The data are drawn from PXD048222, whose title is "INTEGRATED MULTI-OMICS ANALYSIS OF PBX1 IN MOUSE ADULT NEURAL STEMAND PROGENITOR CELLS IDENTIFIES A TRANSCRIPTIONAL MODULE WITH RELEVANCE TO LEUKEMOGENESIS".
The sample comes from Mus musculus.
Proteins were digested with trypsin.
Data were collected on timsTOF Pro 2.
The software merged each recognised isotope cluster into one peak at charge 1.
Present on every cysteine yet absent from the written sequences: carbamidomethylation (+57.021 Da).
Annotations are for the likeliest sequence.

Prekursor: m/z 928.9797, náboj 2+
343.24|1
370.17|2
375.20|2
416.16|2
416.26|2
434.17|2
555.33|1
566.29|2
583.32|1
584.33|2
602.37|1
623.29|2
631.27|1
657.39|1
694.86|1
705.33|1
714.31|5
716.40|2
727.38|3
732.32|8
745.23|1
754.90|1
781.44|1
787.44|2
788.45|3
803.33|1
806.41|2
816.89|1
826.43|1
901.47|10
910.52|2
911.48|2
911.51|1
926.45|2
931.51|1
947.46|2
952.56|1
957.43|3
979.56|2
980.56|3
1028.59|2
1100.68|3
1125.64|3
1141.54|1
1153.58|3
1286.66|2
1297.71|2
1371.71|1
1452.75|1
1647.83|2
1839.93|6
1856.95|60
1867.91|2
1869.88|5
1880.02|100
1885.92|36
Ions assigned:
416.26  y3
602.37  y5
716.40  y6
787.44  y7
1028.59  y9
1125.64  y10
732.32  b6
957.43  b8
1141.54  b10
714.31  b6-H2O
1856.95  prec
Rank 1: LIEESCPQLANSVQIR (0.90)
Modifications: only the fixed ones
Calculated mass: 1855.9462 Da
Mass error: -0.7 ppm
Matched intensity: 29%
Species: Mus musculus
Stretches of unproven order: L1-C6, S12-V13, Q14-R16